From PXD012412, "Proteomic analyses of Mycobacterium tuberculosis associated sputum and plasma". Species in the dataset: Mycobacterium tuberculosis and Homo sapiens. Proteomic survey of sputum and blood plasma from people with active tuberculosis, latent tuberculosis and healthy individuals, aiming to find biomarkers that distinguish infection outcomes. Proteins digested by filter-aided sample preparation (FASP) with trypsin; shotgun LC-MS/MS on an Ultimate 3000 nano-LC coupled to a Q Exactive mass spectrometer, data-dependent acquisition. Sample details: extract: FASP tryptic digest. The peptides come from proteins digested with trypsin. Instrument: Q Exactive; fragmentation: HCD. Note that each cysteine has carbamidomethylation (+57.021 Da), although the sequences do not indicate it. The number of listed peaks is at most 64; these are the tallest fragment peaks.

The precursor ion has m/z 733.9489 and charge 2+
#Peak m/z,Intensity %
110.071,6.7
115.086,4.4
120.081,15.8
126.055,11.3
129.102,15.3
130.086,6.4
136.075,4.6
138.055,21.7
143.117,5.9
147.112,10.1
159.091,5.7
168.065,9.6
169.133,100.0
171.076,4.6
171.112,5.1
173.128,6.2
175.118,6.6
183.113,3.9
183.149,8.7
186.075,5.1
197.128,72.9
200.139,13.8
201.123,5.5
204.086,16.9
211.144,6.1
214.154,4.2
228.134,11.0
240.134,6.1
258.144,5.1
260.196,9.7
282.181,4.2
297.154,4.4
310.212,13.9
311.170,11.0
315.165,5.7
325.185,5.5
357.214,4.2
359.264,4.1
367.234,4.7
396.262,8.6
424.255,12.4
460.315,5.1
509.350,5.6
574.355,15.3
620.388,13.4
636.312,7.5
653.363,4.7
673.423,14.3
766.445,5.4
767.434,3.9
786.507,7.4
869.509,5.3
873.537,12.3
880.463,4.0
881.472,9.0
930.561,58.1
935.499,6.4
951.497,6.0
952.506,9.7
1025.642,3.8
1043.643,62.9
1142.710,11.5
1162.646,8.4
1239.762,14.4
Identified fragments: 129.102: y1-H2O | 130.086: y1-NH3 | 147.112: y1 | 200.139: a3 | 228.134: b3 | 240.134: internal-LGS-H2O | 258.144: internal-LGS | 260.196: y2 | 297.154: internal-VNT-H2O | 310.212: internal-IPV | 315.165: internal-VNT | 325.185: b4 | 357.214: internal-VLGS | 359.264: y3 | 367.234: internal-GIPV | 396.262: a5 | 424.255: b5 | 460.315: y4 | 574.355: y5 | 620.388: y12++ | 673.423: y6 | 786.507: y7 | 873.537: y8 | 930.561: y9 | 1025.642: y10-H2O | 1043.643: y10 | 1142.710: y11 | 1239.762: y12
Potential peptides:
1. GGIPVLGSLVNTVLK 0.99
PTMs: none
Molecular formula: C67H119N17O19
Mass error: -2.4 ppm
Bond coverage: 12 of 14
Organism: Homo sapiens
Observed mass: 1465.883 Da
Peptide ends: one end was not made by the enzyme
Order not fixed by the main ion series: G1-I3